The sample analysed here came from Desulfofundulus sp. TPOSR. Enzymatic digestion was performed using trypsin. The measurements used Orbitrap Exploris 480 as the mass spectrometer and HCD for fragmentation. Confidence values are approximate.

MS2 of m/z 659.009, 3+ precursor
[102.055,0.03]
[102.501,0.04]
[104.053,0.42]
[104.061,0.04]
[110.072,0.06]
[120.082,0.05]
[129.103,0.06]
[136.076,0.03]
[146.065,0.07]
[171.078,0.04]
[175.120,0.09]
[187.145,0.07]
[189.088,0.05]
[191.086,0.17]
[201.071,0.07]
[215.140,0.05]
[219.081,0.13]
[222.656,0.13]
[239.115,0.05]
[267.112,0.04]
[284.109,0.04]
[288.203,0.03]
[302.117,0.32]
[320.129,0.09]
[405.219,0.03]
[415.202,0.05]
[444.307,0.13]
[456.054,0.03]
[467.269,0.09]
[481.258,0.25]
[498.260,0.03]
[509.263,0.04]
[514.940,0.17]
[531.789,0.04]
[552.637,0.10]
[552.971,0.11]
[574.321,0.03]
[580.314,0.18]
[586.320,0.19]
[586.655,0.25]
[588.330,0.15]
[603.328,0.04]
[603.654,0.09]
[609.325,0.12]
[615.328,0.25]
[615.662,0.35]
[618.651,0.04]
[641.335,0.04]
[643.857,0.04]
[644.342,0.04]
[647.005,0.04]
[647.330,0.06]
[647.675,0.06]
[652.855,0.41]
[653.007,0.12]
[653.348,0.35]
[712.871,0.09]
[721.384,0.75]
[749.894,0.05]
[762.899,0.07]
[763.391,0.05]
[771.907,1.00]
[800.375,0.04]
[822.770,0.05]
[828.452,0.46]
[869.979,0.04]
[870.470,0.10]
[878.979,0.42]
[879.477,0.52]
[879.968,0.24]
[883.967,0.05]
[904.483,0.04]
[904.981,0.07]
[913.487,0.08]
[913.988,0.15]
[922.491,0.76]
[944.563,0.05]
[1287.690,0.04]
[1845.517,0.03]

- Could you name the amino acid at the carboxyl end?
  R, that is, arginine.

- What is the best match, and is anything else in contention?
  MSTLTHEIENLFDRLR
Confidence: almost certain, 99%
Next best: none found

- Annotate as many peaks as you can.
  175.120 = y1 +R, 288.203 = y2 +L, 444.307 = y3 +R, 222.656 = y3²⁺, 467.269 = y7²⁺, 531.789 = y8²⁺ +E, 588.330 = y9²⁺ +I, 652.855 = y10²⁺ +E, 721.384 = y11²⁺ +H, 771.907 = y12²⁺ +T, 828.452 = y13²⁺ +L, 552.637 = y13³⁺, 878.979 = y14²⁺ +T, 586.320 = y14³⁺, 922.491 = y15²⁺ +S, 615.328 = y15³⁺, 219.081 = b2 +MS, 320.129 = b3 +T, 1287.690 = y10-NH3, 643.857 = y10-H2O²⁺, 644.342 = y10-NH3²⁺, 712.871 = y11-NH3²⁺, 762.899 = y12-H2O²⁺, 763.391 = y12-NH3²⁺, 869.979 = y14-H2O²⁺, 870.470 = y14-NH3²⁺, 913.487 = y15-H2O²⁺, 913.988 = y15-NH3²⁺, 201.071 = b2-H2O, 302.117 = b3-H2O, 415.202 = b4-H2O, 191.086 = a2, 653.007 = p-H2O³⁺, 171.078 = ST-H2O internal, 187.145 = TL-CO internal, 189.088 = ST internal, 215.140 = TL internal, 239.115 = TH internal, 267.112 = HE internal, 102.055 = imm. E, 104.053 = imm. M, 110.072 = imm. H, 120.082 = imm. F, 552.971 = y13³⁺+i, 586.655 = y14³⁺+i, 615.662 = y15³⁺+i, 879.477 = y14²⁺+i